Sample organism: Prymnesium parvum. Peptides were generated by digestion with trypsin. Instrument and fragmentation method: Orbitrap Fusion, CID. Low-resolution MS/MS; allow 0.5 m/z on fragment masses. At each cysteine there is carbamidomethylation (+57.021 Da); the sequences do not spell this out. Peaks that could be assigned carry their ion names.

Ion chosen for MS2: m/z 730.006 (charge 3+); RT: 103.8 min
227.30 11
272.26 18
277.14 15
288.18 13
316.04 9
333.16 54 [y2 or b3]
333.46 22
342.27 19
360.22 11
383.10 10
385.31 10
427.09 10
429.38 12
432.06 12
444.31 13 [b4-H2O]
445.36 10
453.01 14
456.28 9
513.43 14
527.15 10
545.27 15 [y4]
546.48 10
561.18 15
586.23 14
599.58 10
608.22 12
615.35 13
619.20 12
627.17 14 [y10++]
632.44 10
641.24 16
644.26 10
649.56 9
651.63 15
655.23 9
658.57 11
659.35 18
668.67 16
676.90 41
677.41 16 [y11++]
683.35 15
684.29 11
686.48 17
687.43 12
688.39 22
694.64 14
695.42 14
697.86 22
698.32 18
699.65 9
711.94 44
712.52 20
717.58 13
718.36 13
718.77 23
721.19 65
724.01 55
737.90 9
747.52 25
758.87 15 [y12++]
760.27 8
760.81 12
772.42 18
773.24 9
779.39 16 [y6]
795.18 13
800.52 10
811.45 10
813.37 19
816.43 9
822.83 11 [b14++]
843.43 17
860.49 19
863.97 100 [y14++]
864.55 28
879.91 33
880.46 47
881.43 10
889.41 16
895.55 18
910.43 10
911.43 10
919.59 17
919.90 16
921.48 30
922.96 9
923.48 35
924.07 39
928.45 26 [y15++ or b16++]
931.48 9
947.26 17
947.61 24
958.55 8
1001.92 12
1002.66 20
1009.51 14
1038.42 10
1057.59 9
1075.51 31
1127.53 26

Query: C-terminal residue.
K = lysine.

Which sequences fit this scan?
* QGFEPIYTMIDNPHPDWK 99%

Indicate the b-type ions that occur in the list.
b14.

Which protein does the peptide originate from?
DUF1995 domain-containing protein (AB1Y20_016893, A0AB34ID69), residues 214 to 231.

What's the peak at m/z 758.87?
mz=758.87; ion=y12++; description=the last 12 residues (YTMIDNPHPDWK), charge 2+

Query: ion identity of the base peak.
Assignment for m/z 863.97: y14++, i.e. the last 14 residues (PIYTMIDNPHPDWK), charge 2+.